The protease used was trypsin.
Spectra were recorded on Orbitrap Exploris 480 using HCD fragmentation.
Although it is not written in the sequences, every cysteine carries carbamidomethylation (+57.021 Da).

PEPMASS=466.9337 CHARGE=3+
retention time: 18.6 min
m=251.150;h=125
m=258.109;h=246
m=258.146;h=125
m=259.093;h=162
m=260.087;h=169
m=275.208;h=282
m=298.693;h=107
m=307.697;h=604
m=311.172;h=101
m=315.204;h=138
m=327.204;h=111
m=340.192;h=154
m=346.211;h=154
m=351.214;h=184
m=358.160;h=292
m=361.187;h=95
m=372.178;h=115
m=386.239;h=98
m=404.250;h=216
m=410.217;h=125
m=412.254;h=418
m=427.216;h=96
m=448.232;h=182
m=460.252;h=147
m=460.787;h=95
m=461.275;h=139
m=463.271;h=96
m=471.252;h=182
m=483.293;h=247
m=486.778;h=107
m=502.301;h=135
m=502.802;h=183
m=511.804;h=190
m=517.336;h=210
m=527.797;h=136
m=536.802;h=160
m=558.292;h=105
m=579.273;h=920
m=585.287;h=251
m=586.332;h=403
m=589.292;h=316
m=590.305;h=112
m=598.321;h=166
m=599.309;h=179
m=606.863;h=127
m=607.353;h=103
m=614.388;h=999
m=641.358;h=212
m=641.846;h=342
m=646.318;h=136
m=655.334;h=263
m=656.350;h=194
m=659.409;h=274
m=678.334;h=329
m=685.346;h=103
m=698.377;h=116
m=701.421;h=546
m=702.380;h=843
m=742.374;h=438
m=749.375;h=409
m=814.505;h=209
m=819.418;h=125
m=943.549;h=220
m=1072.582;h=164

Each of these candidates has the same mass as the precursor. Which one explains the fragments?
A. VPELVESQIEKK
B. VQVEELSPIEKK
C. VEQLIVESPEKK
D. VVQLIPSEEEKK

Option B. In terms of matched b and y ions, the counts are 3 for A, 15 for B, 2 for C and 6 for D.

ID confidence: near certain
Peak labels: y2 275.208, y5-H2O^2+ 298.693, y5^2+ 307.697, b3 327.204, y6^2+ 351.214, int VEE 358.160, int EEL 372.178, y3-H2O 386.239, y3 404.250, y8-H2O^2+ 463.271, y4 517.336, y9-H2O^2+ 527.797, y9^2+ 536.802, b5 585.287, y10^2+ 586.332, y5 614.388, y11-H2O^2+ 641.358, y11-NH3^2+ 641.846, b6 698.377, y6 701.421, y7 814.505, y8 943.549, y9 1072.582
Likely co-fragmented peptide: VKHLVTLETVSGDAPAPK/4 at m/z 466.26, with y3 315.204, y4 412.254, y5 483.293, y6 598.321, y8 742.374